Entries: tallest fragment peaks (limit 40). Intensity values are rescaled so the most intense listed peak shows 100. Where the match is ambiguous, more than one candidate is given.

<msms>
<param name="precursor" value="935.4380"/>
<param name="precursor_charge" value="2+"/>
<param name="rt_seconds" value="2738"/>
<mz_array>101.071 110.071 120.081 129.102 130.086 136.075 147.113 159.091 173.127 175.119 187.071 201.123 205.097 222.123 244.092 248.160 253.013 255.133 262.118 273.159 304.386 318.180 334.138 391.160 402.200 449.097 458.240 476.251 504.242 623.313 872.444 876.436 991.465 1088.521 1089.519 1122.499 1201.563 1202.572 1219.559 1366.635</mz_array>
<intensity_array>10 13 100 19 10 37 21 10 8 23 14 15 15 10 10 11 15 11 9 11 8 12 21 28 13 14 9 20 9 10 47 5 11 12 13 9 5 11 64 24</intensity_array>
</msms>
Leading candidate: GEFGIFPMDDNNTLATK
Confidence: confident, 99%
PTMs: none | Chemical formula: C82H124N20O28S | Mass error: -0.0 ppm | Matched intensity: 55% | Bond coverage: 10 of 16 | From protein: Triosephosphate isomerase (PCOR1329_LOCUS83535, A0ABN9Y8M7) | Residues: 161-177 | Measured neutral mass: 1868.861 Da
Ion assignments: 120.08 immonium F, 129.10 y1-H2O, 130.09 y1-NH3, 147.11 y1, 187.07 b2, 205.10 internal FG, 248.16 y2, 318.18 internal FGI, 334.14 b3, 391.16 b4, 476.25 a5, 504.24 b5, 876.44 y8, 991.47 y9, 1122.50 y10, 1201.56 y11-H2O, 1219.56 y11, 1366.64 y12

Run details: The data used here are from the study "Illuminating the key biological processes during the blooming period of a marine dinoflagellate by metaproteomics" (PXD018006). The sample was obtained from Prorocentrum donghaiense. Sample details: material: cells (field phytoplankton); setting: coastal sea, dinoflagellate bloom area; extract: tryptic peptides, high-pH reversed-phase fraction. Enzyme: trypsin. Instrument = Q Exactive HF; fragmentation = HCD.